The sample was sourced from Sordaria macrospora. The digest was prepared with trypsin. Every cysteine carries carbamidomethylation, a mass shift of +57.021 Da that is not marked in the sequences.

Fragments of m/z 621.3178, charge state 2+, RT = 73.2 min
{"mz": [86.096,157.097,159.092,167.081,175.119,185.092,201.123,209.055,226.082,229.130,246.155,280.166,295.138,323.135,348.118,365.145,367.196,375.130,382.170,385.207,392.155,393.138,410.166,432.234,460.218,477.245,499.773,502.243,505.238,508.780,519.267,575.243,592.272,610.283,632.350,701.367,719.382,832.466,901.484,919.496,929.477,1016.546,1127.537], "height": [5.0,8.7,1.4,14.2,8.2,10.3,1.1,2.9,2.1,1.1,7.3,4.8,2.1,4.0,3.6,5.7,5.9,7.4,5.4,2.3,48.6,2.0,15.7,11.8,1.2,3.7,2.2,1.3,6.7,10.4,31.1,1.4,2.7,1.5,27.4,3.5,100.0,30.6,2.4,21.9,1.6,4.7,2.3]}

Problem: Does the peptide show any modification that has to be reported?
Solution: Yes, the following: cyclisation to pyroglutamate on the N-terminus.

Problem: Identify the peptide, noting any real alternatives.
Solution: [-17.0265]-QNPSLSLSWAR (firm)

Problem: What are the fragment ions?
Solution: {"imm(L/I)": 86.10, "int. PS-CO": 157.10, "imm(W)": 159.09, "int. PS-H2O": 167.08, "y1": 175.12, "int. PS": 185.09, "int. SL": 201.12, "b2-NH3": 209.06, "b2": 226.08, "y2-NH3": 229.13, "y2": 246.16, "a3": 295.14, "b3": 323.14, "a4": 382.17, "int. PSLS": 385.21, "b4-H2O": 392.16, "b4-NH3": 393.14, "b4": 410.17, "y3": 432.23, "y9-H2O²⁺": 499.77, "y4-NH3": 502.24, "b5-H2O": 505.24, "y9²⁺": 508.78, "y4": 519.27, "b6-H2O": 592.27, "b6": 610.28, "y5": 632.35, "y6-H2O": 701.37, "y6": 719.38, "y7": 832.47, "y8-H2O": 901.48, "y8": 919.50, "y9": 1016.55}